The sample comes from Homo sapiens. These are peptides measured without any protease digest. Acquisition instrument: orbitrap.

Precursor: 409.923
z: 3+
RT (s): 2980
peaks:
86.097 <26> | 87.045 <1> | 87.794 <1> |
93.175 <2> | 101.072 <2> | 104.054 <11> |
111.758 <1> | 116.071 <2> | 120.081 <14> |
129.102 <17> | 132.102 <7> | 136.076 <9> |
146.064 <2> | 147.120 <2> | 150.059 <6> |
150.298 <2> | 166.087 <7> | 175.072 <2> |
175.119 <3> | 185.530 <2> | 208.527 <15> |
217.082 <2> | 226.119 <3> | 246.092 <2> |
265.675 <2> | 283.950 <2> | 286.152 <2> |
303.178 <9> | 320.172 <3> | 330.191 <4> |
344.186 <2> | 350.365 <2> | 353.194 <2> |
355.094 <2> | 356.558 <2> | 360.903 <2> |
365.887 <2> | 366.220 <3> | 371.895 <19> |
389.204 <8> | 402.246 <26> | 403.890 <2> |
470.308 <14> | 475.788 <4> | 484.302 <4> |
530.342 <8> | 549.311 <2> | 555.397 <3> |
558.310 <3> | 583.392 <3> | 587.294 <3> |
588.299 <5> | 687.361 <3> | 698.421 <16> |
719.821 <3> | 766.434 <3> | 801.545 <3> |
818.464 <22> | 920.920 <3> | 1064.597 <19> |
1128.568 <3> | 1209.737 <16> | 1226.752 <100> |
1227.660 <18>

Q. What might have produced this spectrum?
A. LRISLDKVQR
Estimated confidence: 0.99

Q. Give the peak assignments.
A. 175.119 y1, 303.178 y2, 402.246 y3, 530.342 y4, 265.675 y4++, 470.308 b4, 583.392 b5, 698.421 b6, 286.152 y2-NH3, 555.397 a5, 86.097 immonium L/I, 101.072 immonium Q

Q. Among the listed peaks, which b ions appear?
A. b4, b5 and b6.